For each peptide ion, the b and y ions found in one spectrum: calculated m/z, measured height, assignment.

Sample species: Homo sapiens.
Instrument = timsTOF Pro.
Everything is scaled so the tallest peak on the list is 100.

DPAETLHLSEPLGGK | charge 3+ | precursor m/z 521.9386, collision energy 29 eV
261.156	18	y(3)
439.224	16	b(8)^2
471.293	13	y(5)
640.846	16	y(12)^2
652.330	100	b(12)^2
676.364	14	y(13)^2
687.367	11	y(7)
709.352	33	b(14)^2
937.510	9	y(9)
1050.594	14	y(10)

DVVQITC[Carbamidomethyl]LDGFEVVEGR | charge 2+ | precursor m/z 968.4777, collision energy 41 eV
361.183	57	y(3)
442.230	100	b(4)
460.251	77	y(4)
555.314	94	b(5)
559.320	75	y(5)
656.361	67	b(6)
688.362	52	y(6)
892.452	65	y(8)
929.476	70	b(8)
1007.479	41	y(9)
1120.563	40	y(10)
1280.594	33	y(11)
1381.642	38	y(12)
1622.784	7	y(14)

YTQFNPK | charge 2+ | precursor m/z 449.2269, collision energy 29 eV
244.166	74	y(2)
358.208	71	y(3)
505.277	57	y(4)
633.336	93	y(5)
734.383	100	y(6)

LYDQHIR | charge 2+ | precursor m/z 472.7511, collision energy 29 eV
288.203	52	y(2)
425.262	46	y(3)
553.320	30	y(4)
657.299	35	b(5)
668.347	100	y(5)
831.411	70	y(6)

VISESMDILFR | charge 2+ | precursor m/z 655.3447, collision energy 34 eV
435.271	80	y(3)
548.355	87	y(4)
663.382	55	y(5)
794.423	29	y(6)
881.455	100	y(7)
1097.530	67	y(9)

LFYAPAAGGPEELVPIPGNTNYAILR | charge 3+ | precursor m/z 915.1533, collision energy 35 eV
495.260	51	b(4)
592.313	70	b(5)
663.350	100	b(6)
664.870	100	y(12)^2
734.387	47	b(7)
848.430	39	b(9)
1021.543	80	y(9)
1118.595	45	y(10)
1125.100	57	y(22)^2
1203.568	37	b(12)
1316.652	30	b(13)
1328.732	62	y(12)
1415.721	43	b(14)

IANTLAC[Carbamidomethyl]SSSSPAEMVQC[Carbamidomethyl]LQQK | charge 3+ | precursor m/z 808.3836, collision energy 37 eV
275.171	32	y(2)
299.171	26	b(3)
400.219	27	b(4)
402.705	100	y(6)^2
403.230	27	y(3)
452.239	64	y(7)^2
513.303	32	b(5)
516.314	25	y(4)
582.281	32	y(9)^2
584.340	35	b(6)
666.326	33	y(11)^2
676.345	65	y(5)
744.371	40	b(7)
753.358	31	y(13)^2
804.403	62	y(6)
903.472	37	y(7)
918.435	11	b(9)
920.405	26	y(16)^2
955.924	35	y(17)^2
1005.467	29	b(10)
1034.512	31	y(8)
1092.499	26	b(11)
1163.555	24	y(9)
1234.592	41	y(10)
1260.589	19	b(13)
1331.645	26	y(11)

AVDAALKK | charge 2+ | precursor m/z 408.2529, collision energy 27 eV
275.208	36	y(2)
286.140	42	b(3)
388.292	100	y(3)
459.329	51	y(4)
530.366	53	y(5)
645.393	87	y(6)
744.461	28	y(7)

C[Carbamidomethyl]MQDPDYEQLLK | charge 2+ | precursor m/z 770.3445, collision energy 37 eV
420.137	59	b(3)
501.340	38	y(4)
535.164	33	b(4)
630.382	100	y(5)
747.244	38	b(6)
793.445	5	y(6)
908.472	74	y(7)
1005.525	98	y(8)
1120.552	49	y(9)
1248.611	16	y(10)